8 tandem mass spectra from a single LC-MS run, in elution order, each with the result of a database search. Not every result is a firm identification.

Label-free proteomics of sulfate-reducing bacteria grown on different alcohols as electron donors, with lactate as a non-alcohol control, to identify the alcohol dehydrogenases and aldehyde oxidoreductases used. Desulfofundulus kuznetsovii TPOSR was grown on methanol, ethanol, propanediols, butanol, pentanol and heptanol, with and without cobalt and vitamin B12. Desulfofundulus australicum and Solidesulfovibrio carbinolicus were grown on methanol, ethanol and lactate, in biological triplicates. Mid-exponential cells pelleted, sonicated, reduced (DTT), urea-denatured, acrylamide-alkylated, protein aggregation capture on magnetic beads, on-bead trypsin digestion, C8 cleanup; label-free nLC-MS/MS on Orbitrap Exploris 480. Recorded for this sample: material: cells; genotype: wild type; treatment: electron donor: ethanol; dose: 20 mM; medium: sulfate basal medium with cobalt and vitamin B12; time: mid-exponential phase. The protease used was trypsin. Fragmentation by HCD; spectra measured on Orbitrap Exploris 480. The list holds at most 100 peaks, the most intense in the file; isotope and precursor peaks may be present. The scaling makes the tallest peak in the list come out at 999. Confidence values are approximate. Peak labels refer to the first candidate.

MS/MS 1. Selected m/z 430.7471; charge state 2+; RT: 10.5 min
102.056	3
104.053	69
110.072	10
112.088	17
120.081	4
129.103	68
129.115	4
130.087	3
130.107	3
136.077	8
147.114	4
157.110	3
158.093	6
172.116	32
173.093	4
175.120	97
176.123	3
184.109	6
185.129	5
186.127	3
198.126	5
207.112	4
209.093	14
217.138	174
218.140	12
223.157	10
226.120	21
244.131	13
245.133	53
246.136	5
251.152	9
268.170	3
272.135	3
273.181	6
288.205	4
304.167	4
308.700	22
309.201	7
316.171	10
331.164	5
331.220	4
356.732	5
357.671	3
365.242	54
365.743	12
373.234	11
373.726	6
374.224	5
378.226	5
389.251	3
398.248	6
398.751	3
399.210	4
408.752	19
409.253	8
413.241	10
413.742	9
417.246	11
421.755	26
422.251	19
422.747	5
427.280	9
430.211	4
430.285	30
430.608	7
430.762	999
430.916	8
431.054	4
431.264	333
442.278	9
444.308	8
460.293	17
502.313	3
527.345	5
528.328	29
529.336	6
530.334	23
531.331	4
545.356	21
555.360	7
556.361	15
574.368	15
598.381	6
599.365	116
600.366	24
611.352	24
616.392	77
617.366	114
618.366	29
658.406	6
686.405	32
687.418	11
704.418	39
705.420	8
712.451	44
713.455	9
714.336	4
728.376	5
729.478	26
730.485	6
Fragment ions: 175.120 -> y(1) +R, 304.167 -> y(2) +E, 417.246 -> y(3) +L, 530.334 -> y(4) +L, 617.366 -> y(5) +S, 373.234 -> y(6)²⁺ +K, 244.131 -> b(2) +DK, 331.164 -> b(3) +S, 157.110 -> y(1)-H2O, 158.093 -> y(1)-NH3, 226.120 -> b(2)-H2O, 102.056 -> imm. E, 112.088 -> imm. R-NH3, 129.115 -> imm. R, 176.123 -> y(1) iso1, 618.366 -> y(5) iso1
Putative IDs:
- DKSLLER - 95%
Elemental formula: C36H65N11O13; Measured neutral mass: 859.480 Da; Order taken from the database: none

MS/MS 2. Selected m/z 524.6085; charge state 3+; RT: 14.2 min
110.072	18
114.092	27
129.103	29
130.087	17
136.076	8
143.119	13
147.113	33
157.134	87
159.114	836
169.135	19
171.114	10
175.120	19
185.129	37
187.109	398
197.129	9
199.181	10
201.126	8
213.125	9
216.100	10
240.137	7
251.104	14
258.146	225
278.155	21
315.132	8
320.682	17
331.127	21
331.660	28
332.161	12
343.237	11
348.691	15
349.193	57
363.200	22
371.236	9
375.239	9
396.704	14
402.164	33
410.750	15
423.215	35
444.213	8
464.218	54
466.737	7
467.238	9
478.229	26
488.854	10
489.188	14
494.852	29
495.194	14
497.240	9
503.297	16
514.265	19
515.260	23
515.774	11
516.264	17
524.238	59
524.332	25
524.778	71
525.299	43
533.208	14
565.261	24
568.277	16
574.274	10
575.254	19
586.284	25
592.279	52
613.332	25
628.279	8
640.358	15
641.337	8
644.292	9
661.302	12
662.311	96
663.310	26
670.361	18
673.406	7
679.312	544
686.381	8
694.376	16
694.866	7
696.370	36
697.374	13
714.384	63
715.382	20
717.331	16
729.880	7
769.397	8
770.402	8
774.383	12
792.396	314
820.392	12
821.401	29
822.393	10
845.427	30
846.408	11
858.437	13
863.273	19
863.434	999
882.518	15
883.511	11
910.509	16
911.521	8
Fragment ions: no assignments
Putative IDs: no reliable match
Measured neutral mass: 1570.804 Da
Some peaks fit a peptide that may have been co-isolated: SVALSQDAMK [z=2] - 147.113 -> y(1), 187.109 -> b(2), 258.146 -> b(3), 278.155 -> y(2), 349.193 -> y(3), 464.218 -> y(4), 592.279 -> y(5), 679.312 -> y(6), 792.396 -> y(7), 863.434 -> y(8)

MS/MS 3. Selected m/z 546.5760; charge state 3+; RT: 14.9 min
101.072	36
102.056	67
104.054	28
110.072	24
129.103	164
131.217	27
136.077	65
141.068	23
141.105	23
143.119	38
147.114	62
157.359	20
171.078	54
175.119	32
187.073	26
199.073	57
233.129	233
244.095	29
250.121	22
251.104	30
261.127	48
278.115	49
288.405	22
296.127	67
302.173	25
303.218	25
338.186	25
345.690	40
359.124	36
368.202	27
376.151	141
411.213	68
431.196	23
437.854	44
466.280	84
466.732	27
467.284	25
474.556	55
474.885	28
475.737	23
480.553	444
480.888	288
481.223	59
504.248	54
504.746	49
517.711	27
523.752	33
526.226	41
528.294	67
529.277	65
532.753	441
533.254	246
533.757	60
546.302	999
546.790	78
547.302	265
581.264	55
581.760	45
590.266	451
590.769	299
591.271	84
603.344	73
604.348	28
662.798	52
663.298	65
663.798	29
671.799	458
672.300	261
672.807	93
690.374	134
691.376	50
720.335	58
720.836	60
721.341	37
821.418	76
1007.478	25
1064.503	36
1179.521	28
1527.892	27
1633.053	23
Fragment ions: no assignments
Putative IDs: no peptide assigned
Measured neutral mass: 1636.706 Da

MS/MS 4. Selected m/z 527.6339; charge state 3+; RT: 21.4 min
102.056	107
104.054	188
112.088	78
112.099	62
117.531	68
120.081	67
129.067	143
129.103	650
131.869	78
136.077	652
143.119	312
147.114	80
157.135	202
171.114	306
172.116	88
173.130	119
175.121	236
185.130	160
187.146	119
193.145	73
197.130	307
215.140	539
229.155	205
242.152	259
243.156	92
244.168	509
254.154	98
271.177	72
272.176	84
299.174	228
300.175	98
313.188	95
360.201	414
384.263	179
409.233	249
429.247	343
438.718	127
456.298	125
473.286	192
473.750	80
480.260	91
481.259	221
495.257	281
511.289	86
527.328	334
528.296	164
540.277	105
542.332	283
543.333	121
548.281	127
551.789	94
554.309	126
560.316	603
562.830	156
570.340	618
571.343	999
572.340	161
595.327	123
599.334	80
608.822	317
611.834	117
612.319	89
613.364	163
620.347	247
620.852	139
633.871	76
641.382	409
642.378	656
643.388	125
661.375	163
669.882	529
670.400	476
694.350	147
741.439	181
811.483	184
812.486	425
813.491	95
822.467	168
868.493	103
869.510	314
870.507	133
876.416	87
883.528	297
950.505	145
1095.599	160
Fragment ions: 147.114 -> y(1) +K, 244.168 -> y(2) +P, 429.247 -> y(4) +GQ, 542.332 -> y(5) +I, 613.364 -> y(6) +A, 741.439 -> y(7) +Q, 562.830 -> y(10)²⁺ +RLN, 620.347 -> y(11)²⁺ +D, 669.882 -> y(12)²⁺ +V, 129.103 -> y(1)-H2O, 554.309 -> y(10)-NH3²⁺, 611.834 -> y(11)-NH3²⁺, 661.375 -> y(12)-NH3²⁺, 595.327 -> b(5)-H2O, 822.467 -> b(7)-H2O, 950.505 -> b(8)-H2O, 102.056 -> a(1), 215.140 -> a(2), 299.174 -> internal IGQ, 112.088 -> imm. R-NH3, 300.175 -> internal IGQ iso1, 543.333 -> y(5) iso1, 620.852 -> y(11)²⁺ iso1
Putative IDs:
- EIVDRLNQAIGQPK - 99%
Elemental formula: C68H117N21O22; Measured neutral mass: 1579.880 Da; Order taken from the database: E1-I2, R5-N7, G11-Q12
Probable second peptide in the scan: ALGAAVNALPR [z=2] - 175.121 -> y(1), 185.130 -> b(2), 242.152 -> b(3), 313.188 -> b(4), 456.298 -> y(4), 570.340 -> y(5), 811.483 -> y(8)

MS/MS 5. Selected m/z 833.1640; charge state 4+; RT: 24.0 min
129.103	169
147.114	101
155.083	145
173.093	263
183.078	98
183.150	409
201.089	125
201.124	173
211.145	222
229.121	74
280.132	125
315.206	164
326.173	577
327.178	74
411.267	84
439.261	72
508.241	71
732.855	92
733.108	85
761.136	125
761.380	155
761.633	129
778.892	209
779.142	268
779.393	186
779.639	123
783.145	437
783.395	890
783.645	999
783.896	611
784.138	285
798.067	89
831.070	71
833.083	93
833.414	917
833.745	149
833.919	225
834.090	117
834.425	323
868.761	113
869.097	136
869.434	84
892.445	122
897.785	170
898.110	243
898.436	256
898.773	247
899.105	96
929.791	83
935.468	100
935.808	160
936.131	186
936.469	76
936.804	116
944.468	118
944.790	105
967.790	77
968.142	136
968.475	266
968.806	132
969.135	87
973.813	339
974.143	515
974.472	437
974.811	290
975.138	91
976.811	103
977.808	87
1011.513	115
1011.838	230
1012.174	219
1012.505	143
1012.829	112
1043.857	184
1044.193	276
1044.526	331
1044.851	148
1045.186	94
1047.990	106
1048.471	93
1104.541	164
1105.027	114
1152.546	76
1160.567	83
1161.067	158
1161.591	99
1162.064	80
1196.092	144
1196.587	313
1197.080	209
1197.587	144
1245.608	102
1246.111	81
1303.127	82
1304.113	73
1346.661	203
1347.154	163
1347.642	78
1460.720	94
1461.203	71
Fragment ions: no assignments
Putative IDs: not identified
Measured neutral mass: 3328.627 Da

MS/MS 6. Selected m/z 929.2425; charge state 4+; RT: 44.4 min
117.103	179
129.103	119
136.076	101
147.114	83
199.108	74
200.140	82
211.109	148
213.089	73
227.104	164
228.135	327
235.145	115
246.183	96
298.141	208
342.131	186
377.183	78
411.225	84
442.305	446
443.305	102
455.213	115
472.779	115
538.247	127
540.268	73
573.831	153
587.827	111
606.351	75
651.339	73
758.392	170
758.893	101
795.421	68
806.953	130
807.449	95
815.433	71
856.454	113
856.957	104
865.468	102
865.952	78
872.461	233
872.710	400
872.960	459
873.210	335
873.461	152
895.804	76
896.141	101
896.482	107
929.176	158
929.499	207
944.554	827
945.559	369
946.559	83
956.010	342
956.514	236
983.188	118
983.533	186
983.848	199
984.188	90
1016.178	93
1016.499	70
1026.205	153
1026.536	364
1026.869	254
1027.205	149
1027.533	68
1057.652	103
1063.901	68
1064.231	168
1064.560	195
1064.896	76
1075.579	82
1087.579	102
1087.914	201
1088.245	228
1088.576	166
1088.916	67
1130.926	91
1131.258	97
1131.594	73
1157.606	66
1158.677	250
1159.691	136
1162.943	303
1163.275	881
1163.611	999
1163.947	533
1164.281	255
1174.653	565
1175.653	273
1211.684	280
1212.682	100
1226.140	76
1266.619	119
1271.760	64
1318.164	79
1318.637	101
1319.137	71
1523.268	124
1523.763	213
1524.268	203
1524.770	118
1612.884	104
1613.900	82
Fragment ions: 147.114 -> y(1) +K, 246.183 -> y(2) +V, 442.305 -> y(4) +PV, 895.804 -> y(25)³⁺, 983.188 -> y(27)³⁺ +YV, 1026.205 -> y(28)³⁺ +E, 1063.901 -> y(29)³⁺ +I, 1087.579 -> y(30)³⁺ +A, 1162.943 -> y(32)³⁺ +PE, 872.461 -> y(32)⁴⁺, 228.135 -> b(2) +VQ, 129.103 -> y(1)-H2O, 211.109 -> b(2)-NH3, 200.140 -> a(2), 136.076 -> imm. Y, 443.305 -> y(4) iso1, 872.710 -> y(32)⁴⁺ iso1, 872.960 -> y(32)⁴⁺ iso2, 873.210 -> y(32)⁴⁺ iso3, 896.141 -> y(25)³⁺ iso1, 896.482 -> y(25)³⁺ iso2, 1026.536 -> y(28)³⁺ iso1, 1026.869 -> y(28)³⁺ iso2, 1027.205 -> y(28)³⁺ iso3, 1064.231 -> y(29)³⁺ iso1, 1064.560 -> y(29)³⁺ iso2, 1064.896 -> y(29)³⁺ iso3, 1087.914 -> y(30)³⁺ iso1, 1088.245 -> y(30)³⁺ iso2, 1088.576 -> y(30)³⁺ iso3, 1163.275 -> y(32)³⁺ iso1, 1163.611 -> y(32)³⁺ iso2, 1163.947 -> y(32)³⁺ iso3
Putative IDs:
- VQPEAIEYVNLLFAPEAGRDAARFEALDADPVVK - 90%
Elemental formula: C168H261N43O52; Measured neutral mass: 3712.941 Da; Order taken from the database: V1-Q2, P3-E4, Y8-V9, N10-D30, P31-V32

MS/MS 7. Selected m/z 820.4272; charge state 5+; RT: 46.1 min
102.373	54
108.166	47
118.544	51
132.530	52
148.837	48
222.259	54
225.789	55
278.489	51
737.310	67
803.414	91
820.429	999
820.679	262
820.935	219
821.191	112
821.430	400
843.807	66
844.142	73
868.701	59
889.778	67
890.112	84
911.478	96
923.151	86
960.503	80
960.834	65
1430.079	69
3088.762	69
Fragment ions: no assignments
Putative IDs: none found
Measured neutral mass: 4097.100 Da

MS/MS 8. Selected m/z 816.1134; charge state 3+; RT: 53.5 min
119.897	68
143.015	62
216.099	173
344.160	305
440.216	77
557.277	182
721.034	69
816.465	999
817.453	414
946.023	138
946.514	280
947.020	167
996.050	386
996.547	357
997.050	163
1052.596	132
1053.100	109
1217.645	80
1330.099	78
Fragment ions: 946.023 -> y(17)²⁺, 216.099 -> b(2) +TN, 344.160 -> b(3) +Q, 440.216 -> b(4)-NH3
Putative IDs:
- TNQIVGFEIDLMQALATRLNAK - 60%
Measured neutral mass: 2445.318 Da